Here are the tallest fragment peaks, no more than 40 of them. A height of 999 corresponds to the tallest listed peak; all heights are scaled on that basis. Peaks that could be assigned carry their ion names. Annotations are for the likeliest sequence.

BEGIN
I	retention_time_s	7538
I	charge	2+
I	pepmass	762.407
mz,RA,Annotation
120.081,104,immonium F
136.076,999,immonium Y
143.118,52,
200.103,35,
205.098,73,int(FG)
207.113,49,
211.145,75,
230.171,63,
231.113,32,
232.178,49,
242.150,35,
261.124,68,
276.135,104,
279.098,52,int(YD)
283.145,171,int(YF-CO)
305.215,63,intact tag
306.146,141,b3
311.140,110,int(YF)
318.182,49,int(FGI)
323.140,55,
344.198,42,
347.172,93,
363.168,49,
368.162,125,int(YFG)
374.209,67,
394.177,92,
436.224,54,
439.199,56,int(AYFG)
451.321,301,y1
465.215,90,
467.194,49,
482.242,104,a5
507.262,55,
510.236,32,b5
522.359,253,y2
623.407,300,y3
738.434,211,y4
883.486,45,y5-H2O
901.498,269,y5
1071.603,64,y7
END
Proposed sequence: AAYFGIYDTAK[TMTpro] (prob. 99%)
Mods: a TMTpro tag on K11
Molecular formula: C66[13C]7H107N13[15N]2O20
Intensity explained: 74%
Bond coverage: 8 of 10
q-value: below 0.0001
Protein match: ADP/ATP translocase 2 (Slc25a5, P51881)
Neutral mass: 1522.799 Da
Residues the ladder does not order: A1-Y3

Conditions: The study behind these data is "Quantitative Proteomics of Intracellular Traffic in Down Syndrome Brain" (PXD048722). Source organism: Mus musculus. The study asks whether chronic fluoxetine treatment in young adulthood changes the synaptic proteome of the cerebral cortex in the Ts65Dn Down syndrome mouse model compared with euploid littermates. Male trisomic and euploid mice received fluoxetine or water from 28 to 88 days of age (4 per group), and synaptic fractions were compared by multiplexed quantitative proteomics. The sample: strain: Ts65Dn x B6C3F1 offspring; material: cerebral cortex synaptic fraction; extract: Triton-insoluble synaptic fraction. enzyme=trypsin. Data were collected on Orbitrap Fusion.